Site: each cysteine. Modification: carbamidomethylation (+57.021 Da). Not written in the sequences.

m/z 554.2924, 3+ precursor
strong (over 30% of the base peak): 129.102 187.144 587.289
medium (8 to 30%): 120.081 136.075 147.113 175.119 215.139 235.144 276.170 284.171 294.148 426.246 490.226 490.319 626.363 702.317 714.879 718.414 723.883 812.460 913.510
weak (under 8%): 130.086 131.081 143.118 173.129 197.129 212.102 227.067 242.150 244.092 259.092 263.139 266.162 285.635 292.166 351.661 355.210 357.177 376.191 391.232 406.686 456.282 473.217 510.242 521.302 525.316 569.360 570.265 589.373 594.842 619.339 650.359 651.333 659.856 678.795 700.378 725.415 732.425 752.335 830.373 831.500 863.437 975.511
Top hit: VYKVVELQDPNSNR
Match confidence: 99%
Chemical formula: C72H117N21O24
Mass error: -1.6 ppm
Species: Dicentrarchus labrax
Neutral mass: 1659.855 Da
Order not shown by the fragments: V1-Y2, P10-N11, S12-N13
Ions assigned: 587.29 is y5 | 294.15 is y5(2+) | 702.32 is y6 | 136.08 is Imm-Y | 235.14 is a2 | 718.41 is b6 | 175.12 is y1 | 830.37 is y7 | 570.27 is y5-NH3 | 376.19 is y3 | 285.64 is y5-NH3(2+) | 391.23 is b3 | 831.50 is b7 | 406.69 is y7-H2O(2+) | 263.14 is b2 | 589.37 is b5 | 456.28 is internal KVVE | 351.66 is y6(2+) | 357.18 is internal LQD
Looks chimeric with: TLEEFKTSVTVAAHK (3+), giving 147.11 is y1 | 215.14 is b2 | 284.17 is y2 | 355.21 is y3 | 426.25 is y4 | 525.32 is y5 | 626.36 is y6 | 812.46 is y8 | 913.51 is y9

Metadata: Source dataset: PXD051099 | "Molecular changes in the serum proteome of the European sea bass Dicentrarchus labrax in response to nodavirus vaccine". Sample organism: Dicentrarchus labrax. The study characterises the serum proteome of European sea bass by shotgun proteomics and compares serum from fish vaccinated against red-spotted grouper nervous necrosis nodavirus (RGNNV) with serum from unvaccinated fish. Conditions of this sample: material: blood serum. Proteins were digested with trypsin. MS instrument: Orbitrap Exploris 480.